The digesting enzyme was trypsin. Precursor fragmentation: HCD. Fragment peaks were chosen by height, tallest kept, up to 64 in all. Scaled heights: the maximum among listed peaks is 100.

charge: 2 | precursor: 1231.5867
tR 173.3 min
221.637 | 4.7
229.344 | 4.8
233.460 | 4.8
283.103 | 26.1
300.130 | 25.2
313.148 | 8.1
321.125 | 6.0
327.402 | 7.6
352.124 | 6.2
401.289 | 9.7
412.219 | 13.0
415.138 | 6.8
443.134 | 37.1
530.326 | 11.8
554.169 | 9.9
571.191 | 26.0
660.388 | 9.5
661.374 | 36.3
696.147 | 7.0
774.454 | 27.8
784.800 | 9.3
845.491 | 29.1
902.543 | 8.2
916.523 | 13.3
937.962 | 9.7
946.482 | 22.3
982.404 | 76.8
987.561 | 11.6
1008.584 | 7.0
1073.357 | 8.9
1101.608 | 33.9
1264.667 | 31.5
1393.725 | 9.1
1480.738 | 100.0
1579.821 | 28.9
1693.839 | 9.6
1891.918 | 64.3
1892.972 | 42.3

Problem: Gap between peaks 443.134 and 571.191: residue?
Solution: The distance between the peaks is 128.057, which fits the residue mass of glutamine (Q), 128.059.

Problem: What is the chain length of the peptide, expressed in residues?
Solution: Residue count: 22.

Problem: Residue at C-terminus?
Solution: Arginine, R.

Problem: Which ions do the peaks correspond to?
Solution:
* 283.10 = b_3
* 313.15 = internal PTN
* 401.29 = y_3
* 412.22 = internal PTNV
* 415.14 = a_4
* 443.13 = b_4
* 530.33 = y_4
* 554.17 = b_5-NH3
* 571.19 = b_5
* 661.37 = y_5
* 774.45 = y_6
* 845.49 = y_7
* 916.52 = y_8
* 937.96 = y_17-NH3++
* 946.48 = y_17++
* 982.40 = b_9
* 987.56 = y_9
* 1101.61 = y_10
* 1264.67 = y_11
* 1393.73 = y_12
* 1480.74 = y_13
* 1579.82 = y_14
* 1693.84 = y_15

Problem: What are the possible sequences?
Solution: (pyro)-QGNC(cam)QPTNVSEYNAAALMELLR, very high

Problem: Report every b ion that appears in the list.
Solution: b3, b4, b5 and b9.